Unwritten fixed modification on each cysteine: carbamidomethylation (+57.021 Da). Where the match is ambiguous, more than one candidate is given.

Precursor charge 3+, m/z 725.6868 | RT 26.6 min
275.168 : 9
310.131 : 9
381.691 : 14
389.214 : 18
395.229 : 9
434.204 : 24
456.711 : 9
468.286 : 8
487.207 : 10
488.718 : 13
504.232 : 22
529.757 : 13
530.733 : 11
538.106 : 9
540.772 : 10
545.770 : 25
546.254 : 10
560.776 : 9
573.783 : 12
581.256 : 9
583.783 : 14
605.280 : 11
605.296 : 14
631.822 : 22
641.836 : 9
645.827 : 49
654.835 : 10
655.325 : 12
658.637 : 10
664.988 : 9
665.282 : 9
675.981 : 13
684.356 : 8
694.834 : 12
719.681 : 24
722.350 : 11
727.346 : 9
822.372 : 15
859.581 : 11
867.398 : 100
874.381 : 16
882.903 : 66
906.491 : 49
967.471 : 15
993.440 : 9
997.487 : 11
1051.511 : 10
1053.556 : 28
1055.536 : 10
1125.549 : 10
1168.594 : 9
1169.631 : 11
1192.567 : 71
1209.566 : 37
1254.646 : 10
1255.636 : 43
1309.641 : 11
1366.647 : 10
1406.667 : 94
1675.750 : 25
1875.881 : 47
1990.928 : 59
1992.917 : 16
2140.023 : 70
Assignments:
mz,ion
275.168,y2+ +QK
389.214,y3+ +N
867.398,y6+ +YWE
434.204,y6++
1309.641,y11+
1990.928,y17+
1051.511,b10+
1209.566,b12+ +GT
605.296,b12++
654.835,b13++ +V
395.229,b4-NH3+
545.770,b11-H2O++
546.254,b11-NH3++
1192.567,b12-NH3+
645.827,b13-H2O++
727.346,b14-H2O++
719.681,prec-H2O+++
Best candidate: LANLSEHTANGTVYWENQK - high
Formula: C95H143N27O32; Precursor error: -0.3 ppm; Matched intensity: 36%; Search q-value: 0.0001; Organism: Caulobacter vibrioides; Neutral mass: 2174.039 Da; Stretches of unproven order: L1-A2, N3-T8, A9-N10, G11-T12, Y14-E16, Q18-K19

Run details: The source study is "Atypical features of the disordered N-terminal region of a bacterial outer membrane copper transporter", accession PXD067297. The origin of the sample is Caulobacter vibrioides NA1000. Sample conditions: strain: NA1000; medium: PYE. Digestion enzyme: trypsin. Recorded on timsTOF Pro.